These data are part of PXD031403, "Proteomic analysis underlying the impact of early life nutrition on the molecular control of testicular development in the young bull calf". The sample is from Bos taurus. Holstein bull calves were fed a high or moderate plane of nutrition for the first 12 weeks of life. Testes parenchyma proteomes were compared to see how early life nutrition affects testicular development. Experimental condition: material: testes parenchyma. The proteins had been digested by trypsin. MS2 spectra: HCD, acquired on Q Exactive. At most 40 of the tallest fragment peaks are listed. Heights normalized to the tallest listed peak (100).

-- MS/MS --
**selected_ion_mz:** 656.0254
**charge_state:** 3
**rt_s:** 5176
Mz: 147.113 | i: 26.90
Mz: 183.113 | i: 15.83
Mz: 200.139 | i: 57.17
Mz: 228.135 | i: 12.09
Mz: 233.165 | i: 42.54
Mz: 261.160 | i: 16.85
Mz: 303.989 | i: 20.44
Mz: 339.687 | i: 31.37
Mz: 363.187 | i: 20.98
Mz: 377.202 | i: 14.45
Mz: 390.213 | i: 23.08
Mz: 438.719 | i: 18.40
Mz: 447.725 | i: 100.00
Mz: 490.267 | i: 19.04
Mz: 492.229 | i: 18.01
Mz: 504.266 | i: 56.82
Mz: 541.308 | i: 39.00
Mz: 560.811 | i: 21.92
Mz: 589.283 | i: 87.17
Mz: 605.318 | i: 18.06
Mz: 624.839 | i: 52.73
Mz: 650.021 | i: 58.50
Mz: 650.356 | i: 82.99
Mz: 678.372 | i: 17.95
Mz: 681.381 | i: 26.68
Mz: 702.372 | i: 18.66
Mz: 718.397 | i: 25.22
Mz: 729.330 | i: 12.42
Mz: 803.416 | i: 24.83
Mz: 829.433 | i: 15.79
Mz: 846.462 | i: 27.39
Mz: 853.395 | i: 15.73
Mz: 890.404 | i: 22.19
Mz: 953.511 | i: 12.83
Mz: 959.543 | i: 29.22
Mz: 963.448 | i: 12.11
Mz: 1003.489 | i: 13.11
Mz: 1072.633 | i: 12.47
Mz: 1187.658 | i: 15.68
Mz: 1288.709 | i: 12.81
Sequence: RLEAAHTDLLQLLESEK
Conf.: firm
Molecular formula: C85H144N24O29 | Mass error: +0.6 ppm | Explained intensity: 64% | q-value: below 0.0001 | Protein: Tubulin-specific chaperone A (TBCA, P48427) | Residues: 70-86 | Precursor neutral mass: 1965.054 Da | Order not fixed by the main ion series: R1-A5, S15-E16
Assigned peaks:
- 147.11: y(1)
- 339.69: b(6)^2+
- 363.19: y(3)
- 390.21: b(7)^2+
- 438.72: b(8)-H2O^2+
- 447.73: b(8)^2+
- 492.23: y(4)
- 504.27: b(9)^2+
- 541.31: b(5)
- 560.81: b(10)^2+
- 605.32: y(5)
- 624.84: b(11)^2+
- 650.02: prec-H2O^3+
- 650.36: prec-NH3^3+
- 678.37: b(6)
- 681.38: b(12)^2+
- 718.40: y(6)
- 829.43: y(7)-NH3
- 846.46: y(7)
- 959.54: y(8)
- 1072.63: y(9)
- 1187.66: y(10)
- 1288.71: y(11)